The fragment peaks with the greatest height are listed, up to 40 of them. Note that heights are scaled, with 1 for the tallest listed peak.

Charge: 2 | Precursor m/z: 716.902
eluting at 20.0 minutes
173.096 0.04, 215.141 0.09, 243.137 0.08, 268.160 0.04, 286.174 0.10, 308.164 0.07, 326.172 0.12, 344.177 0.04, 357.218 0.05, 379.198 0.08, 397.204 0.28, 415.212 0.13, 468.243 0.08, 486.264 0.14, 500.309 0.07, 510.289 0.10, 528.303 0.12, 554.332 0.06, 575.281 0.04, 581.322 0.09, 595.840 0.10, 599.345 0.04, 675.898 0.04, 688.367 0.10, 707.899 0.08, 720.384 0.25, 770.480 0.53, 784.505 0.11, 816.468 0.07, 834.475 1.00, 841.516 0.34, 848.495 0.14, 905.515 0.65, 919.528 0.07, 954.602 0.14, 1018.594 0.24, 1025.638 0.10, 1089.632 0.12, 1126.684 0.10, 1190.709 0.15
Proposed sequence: ELTALAPSTM[Oxidation]K[Methyl]IK (confidence 0.35); alternatively something unlisted (confidence 0.65)
Observed mass: 1431.789 Da
Interpreted peaks:
internal TA 173.096
a2 215.141
b2 243.137
internal LTA 286.174
b3-H2O 326.172
b3 344.177
internal TALA 357.218
b4-H2O 397.204
b4 415.212
a5 500.309
b5-H2O 510.289
b5 528.303
internal PSTM[Oxidation]K[Methyl] 575.281
b6-H2O 581.322
y11++ 595.840
b6 599.345
internal PSTM[Oxidation]K[Methyl]I 688.367
p-H2O++ 707.899
y6-NH3 720.384
y7-CH4SO 770.480
y7-H2O 816.468
y7 834.475
y8-CH4SO 841.516
y8 905.515
y9-CH4SO 954.602
y9 1018.594
y10-CH4SO 1025.638
y10 1089.632
y11-CH4SO 1126.684
y11 1190.709

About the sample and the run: Digestion: trypsin.